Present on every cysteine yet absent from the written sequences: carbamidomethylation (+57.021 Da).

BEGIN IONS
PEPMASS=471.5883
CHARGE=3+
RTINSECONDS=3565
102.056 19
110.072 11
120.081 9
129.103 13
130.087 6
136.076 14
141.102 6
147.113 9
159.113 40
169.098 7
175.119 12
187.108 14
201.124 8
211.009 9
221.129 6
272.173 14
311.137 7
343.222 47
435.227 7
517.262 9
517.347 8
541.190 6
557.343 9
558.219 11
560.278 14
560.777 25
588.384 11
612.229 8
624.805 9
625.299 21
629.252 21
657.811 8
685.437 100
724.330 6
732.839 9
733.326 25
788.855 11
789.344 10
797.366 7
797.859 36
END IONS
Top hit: N[Deamidated]GEQQAVPALRTK [75%] / NGEQ[Deamidated]QAVPALRTK [10%] / NGEQQ[Deamidated]AVPALRTK [10%]
Species: Mus musculus; Measured neutral mass: 1411.743 Da
Annotated peaks, assuming the first:
immonium E	102.056
y1-H2O	129.103
y1-NH3	130.087
y1	147.113
y6^2+	343.222
y4	517.347
b5-NH3	541.190
b5	558.219
y5	588.384
b6-NH3	612.229
b6	629.252
y6	685.437

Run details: Source species: Mus musculus. Sample details: material: primary hepatocytes; genotype: liver-specific Cluh knockout. The proteins had been digested by trypsin. The spectra come from Q Exactive, and fragmentation was by HCD.